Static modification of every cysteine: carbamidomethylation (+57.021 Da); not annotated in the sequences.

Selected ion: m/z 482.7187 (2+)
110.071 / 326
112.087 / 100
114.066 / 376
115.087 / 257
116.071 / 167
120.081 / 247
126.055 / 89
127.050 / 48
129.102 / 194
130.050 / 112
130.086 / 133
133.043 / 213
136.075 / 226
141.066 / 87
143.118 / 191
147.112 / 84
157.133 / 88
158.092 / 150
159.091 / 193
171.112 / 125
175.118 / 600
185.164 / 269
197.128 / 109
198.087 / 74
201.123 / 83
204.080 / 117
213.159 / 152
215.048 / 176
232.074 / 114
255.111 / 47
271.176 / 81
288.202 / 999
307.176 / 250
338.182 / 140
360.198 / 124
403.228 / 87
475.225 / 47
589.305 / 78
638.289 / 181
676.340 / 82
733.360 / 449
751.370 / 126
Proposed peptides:
1. ACGSWDIR - 99%
PTMs: only the fixed ones | Share of listed intensity explained: 42% | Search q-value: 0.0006 | Neutral mass: 963.423 Da | Residues the ladder does not order: A1-C2
Identified fragments: 112.087 -> imm R-NH3 | 133.043 -> imm C(cam) | 158.092 -> y1-NH3 | 159.091 -> imm W | 175.118 -> y1 | 204.080 -> a2 | 232.074 -> b2 | 271.176 -> y2-NH3 | 288.202 -> y2 | 403.228 -> y3 | 589.305 -> y4 | 676.340 -> y5 | 733.360 -> y6

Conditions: This sample is of Rattus norvegicus origin. The study defines the protein composition of scent marks deposited by female rats and compares it with voided urine and clitoral gland extracts to identify the tissue origin of scent proteins. Samples come from Brown Norway and Wistar Han laboratory females and from wild-caught females, and were analysed by label-free quantitative proteomics. The protease here was trypsin.